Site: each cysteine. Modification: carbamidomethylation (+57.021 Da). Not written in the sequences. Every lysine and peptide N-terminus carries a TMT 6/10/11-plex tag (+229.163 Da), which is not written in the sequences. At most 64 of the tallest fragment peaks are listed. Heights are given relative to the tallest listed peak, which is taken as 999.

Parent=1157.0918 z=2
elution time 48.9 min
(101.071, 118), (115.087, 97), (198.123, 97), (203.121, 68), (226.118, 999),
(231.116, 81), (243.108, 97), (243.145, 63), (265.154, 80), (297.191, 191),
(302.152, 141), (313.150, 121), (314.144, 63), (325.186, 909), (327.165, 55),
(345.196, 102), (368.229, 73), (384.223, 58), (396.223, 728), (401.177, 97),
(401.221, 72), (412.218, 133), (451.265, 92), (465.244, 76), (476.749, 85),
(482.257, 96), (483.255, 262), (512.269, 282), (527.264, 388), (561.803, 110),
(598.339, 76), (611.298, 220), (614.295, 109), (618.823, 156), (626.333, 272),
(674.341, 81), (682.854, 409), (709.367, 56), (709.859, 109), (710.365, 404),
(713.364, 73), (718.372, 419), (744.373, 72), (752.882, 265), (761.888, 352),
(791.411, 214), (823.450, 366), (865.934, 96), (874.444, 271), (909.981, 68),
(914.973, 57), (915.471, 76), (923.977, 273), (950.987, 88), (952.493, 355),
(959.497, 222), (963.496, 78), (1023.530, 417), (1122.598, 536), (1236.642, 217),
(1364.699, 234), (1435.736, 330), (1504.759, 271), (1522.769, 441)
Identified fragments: 265.15 (y2) | 791.41 (y7) | 345.20 (b1) | 482.26 (b2) | 611.30 (b3) | 710.37 (b4) | 823.45 (b5) | 952.49 (b6) | 1023.53 (b7) | 1122.60 (b8) | 1236.64 (b9) | 618.82 (b9^2) | 1364.70 (b10) | 682.85 (b10^2) | 1435.74 (b11) | 718.37 (b11^2) | 1522.77 (b12) | 761.89 (b12^2) | 874.44 (b14^2) | 923.98 (b15^2) | 959.50 (b16^2) | 674.34 (b10-NH3^2) | 709.37 (b11-H2O^2) | 709.86 (b11-NH3^2) | 1504.76 (b12-H2O) | 752.88 (b12-H2O^2) | 865.93 (b14-NH3^2) | 914.97 (b15-H2O^2) | 915.47 (b15-NH3^2) | 950.99 (b16-NH3^2) | 198.12 (int PQ-CO) | 203.12 (int MV-CO) | 226.12 (int PQ) | 231.12 (int MV) | 243.11 (int NQ) | 302.15 (int VAM) | 313.15 (int SPQ) | 314.14 (int NQA) | 325.19 (int PQV) | 396.22 (int PQVA) | 401.18 (int NQAS) | 401.22 (int VAMV) | 412.22 (int SPQV) | 527.26 (int PQVAM) | 626.33 (int PQVAMV) | 101.07 (imm. Q)
First choice: DHEVIEAVNQASPQVAMVF
ID confidence: 0.99
Chemical formula: C99[13C]4H162N25[15N]O32S
Monoisotopic mass: 2312.1674 Da
Mass error: +0.7 ppm
Matched intensity: 86%
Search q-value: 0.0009
Protein's organism: Oceanidesulfovibrio marinus
Precursor neutral mass: 2312.169 Da
Cleavage: one end was not made by the enzyme

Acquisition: The analysed material came from Oceanidesulfovibrio marinus. The sample: run type: fraction series; strain: CS1; material: cells. Proteins were subjected to digestion with trypsin. Setup: Q Exactive Plus, HCD.